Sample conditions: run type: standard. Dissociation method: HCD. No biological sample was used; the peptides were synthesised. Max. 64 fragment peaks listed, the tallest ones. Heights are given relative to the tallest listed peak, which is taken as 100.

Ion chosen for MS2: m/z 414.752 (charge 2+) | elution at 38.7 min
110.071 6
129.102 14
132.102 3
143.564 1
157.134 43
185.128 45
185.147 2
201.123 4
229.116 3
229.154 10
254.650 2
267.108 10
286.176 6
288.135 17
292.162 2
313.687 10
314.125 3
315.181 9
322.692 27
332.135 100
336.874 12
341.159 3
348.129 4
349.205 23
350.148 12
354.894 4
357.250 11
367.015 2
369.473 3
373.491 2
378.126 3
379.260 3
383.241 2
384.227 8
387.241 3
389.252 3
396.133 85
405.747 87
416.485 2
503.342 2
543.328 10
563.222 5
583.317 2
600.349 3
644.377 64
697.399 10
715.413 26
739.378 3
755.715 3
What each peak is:
- y1, 132.102
- y2, 229.154
- y3, 357.250
- y4, 543.328
- y5, 644.377
- y5++, 322.692
- y6, 715.413
- b2, 185.128
- b3, 286.176
- b5, 600.349
- b6, 697.399
- b6++, 349.205
- y5-H2O++, 313.687
- b5-NH3, 583.317
- b5-NH3++, 292.162
- a2, 157.134
- precursor-H2O++, 405.747
- int. TW, 288.135
- int. WK, 315.181
Leading candidate: LATWKPL (confident, 99%)
Monoisotopic mass: 827.4905 Da; Precursor neutral mass: 827.489 Da; Stretches of unproven order: none